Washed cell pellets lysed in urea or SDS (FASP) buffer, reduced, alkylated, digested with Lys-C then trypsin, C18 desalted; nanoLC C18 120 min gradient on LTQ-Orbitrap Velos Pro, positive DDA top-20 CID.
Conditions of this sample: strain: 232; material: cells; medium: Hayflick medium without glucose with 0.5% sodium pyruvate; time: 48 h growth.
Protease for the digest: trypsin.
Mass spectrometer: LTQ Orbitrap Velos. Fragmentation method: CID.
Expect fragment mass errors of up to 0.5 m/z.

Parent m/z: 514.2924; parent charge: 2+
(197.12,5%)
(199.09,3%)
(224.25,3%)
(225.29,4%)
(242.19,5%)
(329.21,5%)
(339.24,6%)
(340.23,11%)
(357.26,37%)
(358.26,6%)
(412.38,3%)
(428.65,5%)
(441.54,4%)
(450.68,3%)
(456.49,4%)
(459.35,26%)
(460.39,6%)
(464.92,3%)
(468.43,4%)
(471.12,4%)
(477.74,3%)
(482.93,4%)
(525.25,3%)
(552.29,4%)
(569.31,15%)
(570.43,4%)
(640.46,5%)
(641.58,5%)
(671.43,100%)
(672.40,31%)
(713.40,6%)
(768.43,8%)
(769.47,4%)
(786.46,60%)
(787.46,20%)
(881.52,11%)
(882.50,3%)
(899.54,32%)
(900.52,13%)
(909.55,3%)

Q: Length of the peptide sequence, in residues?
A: The peptide has 9 residues.

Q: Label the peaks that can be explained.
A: 459.35 = y4+, 671.43 = y6+, 786.46 = y7+, 899.54 = y8+, 357.26 = b3+, 569.31 = b5+, 640.46 = b6+, 881.52 = b8+, 224.25 = b2-H2O+, 225.29 = b2-NH3+, 339.24 = b3-H2O+, 340.23 = b3-NH3+, 552.29 = b5-NH3+, 329.21 = a3+, 358.26 = b3+ isotope, 460.39 = y4+ isotope, 570.43 = b5+ isotope, 672.40 = y6+ isotope, 787.46 = y7+ isotope, 900.52 = y8+ isotope

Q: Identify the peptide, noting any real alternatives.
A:
1. KIDPDAQIK, very strong

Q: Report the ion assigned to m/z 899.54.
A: Ion: y8+. m/z: 899.54. Corresponds to the last 8 residues (IDPDAQIK), charge 1+.

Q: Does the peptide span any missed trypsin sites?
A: 1, on the C-terminal side of K1.